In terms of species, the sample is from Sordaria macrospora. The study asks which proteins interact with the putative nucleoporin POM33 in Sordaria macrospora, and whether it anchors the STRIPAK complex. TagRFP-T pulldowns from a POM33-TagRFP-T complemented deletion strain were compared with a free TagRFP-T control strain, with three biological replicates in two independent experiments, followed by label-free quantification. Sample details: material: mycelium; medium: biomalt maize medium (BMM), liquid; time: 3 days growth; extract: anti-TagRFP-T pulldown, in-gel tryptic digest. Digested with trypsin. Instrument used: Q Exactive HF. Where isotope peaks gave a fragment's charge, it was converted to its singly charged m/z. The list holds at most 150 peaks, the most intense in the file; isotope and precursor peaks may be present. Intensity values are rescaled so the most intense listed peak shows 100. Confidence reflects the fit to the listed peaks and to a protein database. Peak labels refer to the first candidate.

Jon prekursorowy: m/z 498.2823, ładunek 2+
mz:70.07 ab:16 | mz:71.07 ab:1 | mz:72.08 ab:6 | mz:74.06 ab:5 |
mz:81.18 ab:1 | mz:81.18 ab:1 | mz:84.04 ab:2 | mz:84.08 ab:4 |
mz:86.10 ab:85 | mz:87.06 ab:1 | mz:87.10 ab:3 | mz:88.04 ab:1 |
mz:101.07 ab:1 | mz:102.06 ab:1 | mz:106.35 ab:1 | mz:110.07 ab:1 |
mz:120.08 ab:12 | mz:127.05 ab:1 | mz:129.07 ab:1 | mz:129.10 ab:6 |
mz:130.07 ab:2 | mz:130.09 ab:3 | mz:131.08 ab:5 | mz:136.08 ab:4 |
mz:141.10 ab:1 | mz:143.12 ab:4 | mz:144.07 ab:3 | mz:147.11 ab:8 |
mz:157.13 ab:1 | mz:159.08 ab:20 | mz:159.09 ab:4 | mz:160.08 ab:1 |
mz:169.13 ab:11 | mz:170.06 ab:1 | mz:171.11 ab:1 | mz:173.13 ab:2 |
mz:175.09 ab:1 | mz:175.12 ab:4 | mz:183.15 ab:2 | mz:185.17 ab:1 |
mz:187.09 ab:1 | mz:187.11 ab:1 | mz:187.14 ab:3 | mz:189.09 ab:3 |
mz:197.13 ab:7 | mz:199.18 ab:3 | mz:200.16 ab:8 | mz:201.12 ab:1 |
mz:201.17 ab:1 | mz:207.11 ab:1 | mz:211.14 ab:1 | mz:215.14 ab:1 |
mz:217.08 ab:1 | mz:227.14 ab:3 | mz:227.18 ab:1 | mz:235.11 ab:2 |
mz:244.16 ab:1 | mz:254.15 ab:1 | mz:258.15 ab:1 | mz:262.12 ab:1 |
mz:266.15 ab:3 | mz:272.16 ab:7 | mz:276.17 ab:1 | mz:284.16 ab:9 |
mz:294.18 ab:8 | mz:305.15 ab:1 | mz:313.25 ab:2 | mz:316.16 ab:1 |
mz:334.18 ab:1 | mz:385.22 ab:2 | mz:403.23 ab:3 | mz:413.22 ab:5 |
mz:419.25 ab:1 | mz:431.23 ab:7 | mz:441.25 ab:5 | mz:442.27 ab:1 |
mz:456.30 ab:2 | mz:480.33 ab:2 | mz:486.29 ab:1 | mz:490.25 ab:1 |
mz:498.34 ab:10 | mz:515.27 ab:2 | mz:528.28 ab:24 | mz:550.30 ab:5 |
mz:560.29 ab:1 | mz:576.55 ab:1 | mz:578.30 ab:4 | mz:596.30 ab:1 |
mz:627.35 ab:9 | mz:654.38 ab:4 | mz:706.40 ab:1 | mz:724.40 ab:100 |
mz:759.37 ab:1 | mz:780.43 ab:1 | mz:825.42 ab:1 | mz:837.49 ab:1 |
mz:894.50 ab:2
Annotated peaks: [(147.11, "y1 +K"), (294.18, "y2 +F"), (441.25, "y3 +F"), (528.28, "y4 +S"), (627.35, "y5 +V"), (724.40, "y6 +P"), (837.49, "y7 +L"), (419.25, "y7²⁺"), (894.50, "y8 +G"), (159.08, "b2 +TG"), (272.16, "b3 +L"), (129.10, "y1-H2O"), (130.09, "y1-NH3"), (276.17, "y2-H2O"), (706.40, "y6-H2O"), (254.15, "b3-H2O"), (74.06, "a1"), (131.08, "a2"), (244.16, "a3"), (143.12, "int(GL-CO)"), (169.13, "int(PV-CO)"), (171.11, "int(GL)"), (183.15, "int(LP-CO)"), (187.11, "int(VS)"), (197.13, "int(PV)"), (207.11, "int(SF-CO)"), (211.14, "int(LP)"), (235.11, "int(SF)"), (266.15, "int(PVS-H2O)"), (284.16, "int(PVS)"), (316.16, "int(VSF-H2O)"), (334.18, "int(VSF)"), (431.23, "int(PVSF)"), (578.30, "int(PVSFF)"), (70.07, "immonium P"), (72.08, "immonium V"), (84.08, "immonium K-NH3"), (86.10, "immonium L/I"), (120.08, "immonium F"), (71.07, "immonium P iso1"), (87.10, "immonium L/I iso1"), (160.08, "b2 iso1")]
Candidates: {"TGLPVSFFK": 0.99}
Modifications: none | Error: +1.3 ppm | Bonds covered: 8 of 8 | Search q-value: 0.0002 | Source protein: D-arabinitol 2-dehydrogenase (SMACR_06320, A0A8S8ZYX7) | Residues: 164-172 | Measured neutral mass: 994.550 Da